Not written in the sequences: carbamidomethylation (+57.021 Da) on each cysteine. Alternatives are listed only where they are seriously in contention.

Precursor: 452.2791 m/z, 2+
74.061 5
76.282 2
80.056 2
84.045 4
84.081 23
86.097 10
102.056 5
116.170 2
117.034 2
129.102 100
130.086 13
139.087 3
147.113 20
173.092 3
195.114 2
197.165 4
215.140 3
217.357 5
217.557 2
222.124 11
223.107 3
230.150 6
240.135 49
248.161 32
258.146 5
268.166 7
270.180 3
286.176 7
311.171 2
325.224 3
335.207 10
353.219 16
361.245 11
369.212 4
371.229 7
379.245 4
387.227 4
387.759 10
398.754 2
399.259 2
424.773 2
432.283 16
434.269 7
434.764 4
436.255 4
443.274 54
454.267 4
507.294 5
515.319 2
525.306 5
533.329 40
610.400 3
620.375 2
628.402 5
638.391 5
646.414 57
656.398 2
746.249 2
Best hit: EKLTALTK [secure, 99%]
Calculated mass: 902.5437 Da | Error: -0.0 ppm | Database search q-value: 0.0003 | From protein: Apolipoprotein B-100 (APOB, P04114) | Location: 2140-2147 | Taxon: Homo sapiens | Precursor neutral mass: 902.544 Da | Residues whose order the peaks leave open: none
Marked peaks: 74.061 imm. T; 84.045 imm. E-H2O; 84.081 imm. K-NH3; 86.097 imm. L/I; 102.056 a1; 129.102 y1-H2O; 130.086 y1-NH3; 147.113 y1; 173.092 int(TA); 215.140 int(LT); 230.150 a2; 240.135 b2-H2O; 248.161 y2; 258.146 b2; 268.166 int(LTA-H2O); 286.176 int(LTA); 353.219 b3-H2O; 361.245 y3; 371.229 b3; 379.245 y7-NH3++; 387.227 int(TALT); 387.759 y7++; 399.259 int(LTAL); 432.283 y4; 443.274 parent-H2O++; 454.267 b4-H2O; 515.319 y5-H2O; 525.306 b5-H2O; 533.329 y5; 628.402 y6-H2O; 638.391 b6-H2O; 646.414 y6; 656.398 b6

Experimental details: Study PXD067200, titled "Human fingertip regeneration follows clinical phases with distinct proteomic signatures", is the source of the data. Taxonomy: Homo sapiens. The digesting enzyme was trypsin. Measurements were performed with Q Exactive HF as the instrument.